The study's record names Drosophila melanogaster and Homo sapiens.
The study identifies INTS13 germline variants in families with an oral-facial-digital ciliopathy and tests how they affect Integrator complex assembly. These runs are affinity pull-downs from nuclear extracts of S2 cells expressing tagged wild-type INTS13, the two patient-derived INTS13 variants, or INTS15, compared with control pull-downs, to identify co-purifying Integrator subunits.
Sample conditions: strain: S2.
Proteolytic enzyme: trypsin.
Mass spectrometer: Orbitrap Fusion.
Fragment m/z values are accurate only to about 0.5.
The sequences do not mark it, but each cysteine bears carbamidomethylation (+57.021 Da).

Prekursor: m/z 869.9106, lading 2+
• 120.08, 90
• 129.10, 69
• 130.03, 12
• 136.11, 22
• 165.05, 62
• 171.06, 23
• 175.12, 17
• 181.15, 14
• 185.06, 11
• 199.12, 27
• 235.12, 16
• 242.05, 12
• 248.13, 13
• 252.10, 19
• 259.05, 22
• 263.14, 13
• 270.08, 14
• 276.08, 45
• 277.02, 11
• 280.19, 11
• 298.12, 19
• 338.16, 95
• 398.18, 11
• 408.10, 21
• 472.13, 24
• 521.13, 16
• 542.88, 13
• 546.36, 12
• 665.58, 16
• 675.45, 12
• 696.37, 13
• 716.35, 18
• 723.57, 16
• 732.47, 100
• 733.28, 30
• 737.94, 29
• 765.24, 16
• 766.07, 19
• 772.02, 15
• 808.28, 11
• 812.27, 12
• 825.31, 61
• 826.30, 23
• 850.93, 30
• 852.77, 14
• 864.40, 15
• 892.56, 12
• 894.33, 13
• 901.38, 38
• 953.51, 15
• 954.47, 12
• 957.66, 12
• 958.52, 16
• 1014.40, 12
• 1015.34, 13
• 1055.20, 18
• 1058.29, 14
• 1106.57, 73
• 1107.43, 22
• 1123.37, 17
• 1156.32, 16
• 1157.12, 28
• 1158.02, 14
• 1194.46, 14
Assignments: y3 +CTK = 408.10; y4 +L = 521.13; y6 +LM = 765.24; y7 +E = 894.33; y9 +ND = 1123.37; y10 +A = 1194.46; y13²⁺ +PTA = 732.47; b2 +FQ = 276.08; y1-H2O = 129.10; b2-NH3 = 259.05; y2 or a2 = 248.13
Candidate sequences: {"FQPTAANDELMLCTK": "firm, 99%"}
Modifications: only the fixed ones; Monoisotopic mass: 1737.8066 Da; Precursor mass error: +0.0 ppm; Matched intensity: 22%; Cleavages seen: 7 of 14; Protein: Integrator complex subunit 5 (omd, Q9VFS6); Species: Drosophila melanogaster; Observed mass: 1737.807 Da; Stretches of unproven order: F1-Q2, P3-A5, N7-D8, L10-M11, C13-K15